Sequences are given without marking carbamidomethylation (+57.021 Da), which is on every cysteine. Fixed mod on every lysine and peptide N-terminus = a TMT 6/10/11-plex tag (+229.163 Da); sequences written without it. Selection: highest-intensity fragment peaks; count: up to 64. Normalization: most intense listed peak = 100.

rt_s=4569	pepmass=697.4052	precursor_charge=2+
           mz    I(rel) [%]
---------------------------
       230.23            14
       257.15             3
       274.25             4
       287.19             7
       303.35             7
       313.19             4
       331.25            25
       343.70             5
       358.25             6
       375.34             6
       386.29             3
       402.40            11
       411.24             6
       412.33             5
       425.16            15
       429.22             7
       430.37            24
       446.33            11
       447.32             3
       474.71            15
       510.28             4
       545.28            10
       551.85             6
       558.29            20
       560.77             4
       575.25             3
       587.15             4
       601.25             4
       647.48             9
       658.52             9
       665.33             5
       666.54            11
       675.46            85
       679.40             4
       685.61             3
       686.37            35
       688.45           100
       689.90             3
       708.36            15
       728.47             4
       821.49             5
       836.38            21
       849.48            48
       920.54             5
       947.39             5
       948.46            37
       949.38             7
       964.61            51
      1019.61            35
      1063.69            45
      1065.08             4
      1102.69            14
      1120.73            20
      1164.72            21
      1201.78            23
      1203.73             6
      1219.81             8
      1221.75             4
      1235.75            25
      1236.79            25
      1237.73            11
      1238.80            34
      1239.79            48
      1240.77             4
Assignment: TVQQYVATVR
Probability correct: 99%
Close rivals: none found
Modifications: only the fixed ones
Bonds covered: 9 of 9
Residues whose order the peaks leave open: none
Fragment matches:
688.45 → prec-H2O 2+
964.61 → y8
849.48 → b5
1063.69 → y9
948.46 → b6
686.37 → b4
1019.61 → b7
331.25 → b1
430.37 → b2
1201.78 → b9-H2O
836.38 → y7
1120.73 → b8
558.29 → b3
708.36 → y6
1102.69 → b8-H2O
446.33 → y4
402.40 → a2
545.28 → y5
658.52 → a4
1219.81 → b9
949.38 → b6 isotope
429.22 → y4-NH3
303.35 → a1
358.25 → y3-NH3
375.34 → y3
920.54 → a6
947.39 → y8-NH3
821.49 → a5
274.25 → y2
257.15 → y2-NH3
447.32 → y4 isotope

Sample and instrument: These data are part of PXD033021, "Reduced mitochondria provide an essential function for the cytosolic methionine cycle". Biological source: Paratrimastix pyriformis. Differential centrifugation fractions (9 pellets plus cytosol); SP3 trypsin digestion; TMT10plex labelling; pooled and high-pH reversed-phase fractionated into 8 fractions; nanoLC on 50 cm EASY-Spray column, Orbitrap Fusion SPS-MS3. Sample conditions: material: cells; tmt channels: differential centrifugation subcellular fractions (LOPIT). Protein cleavage by trypsin. Fragmentation: CID; instrument: Orbitrap Fusion. Low-resolution MS/MS; allow 0.5 m/z on fragment masses.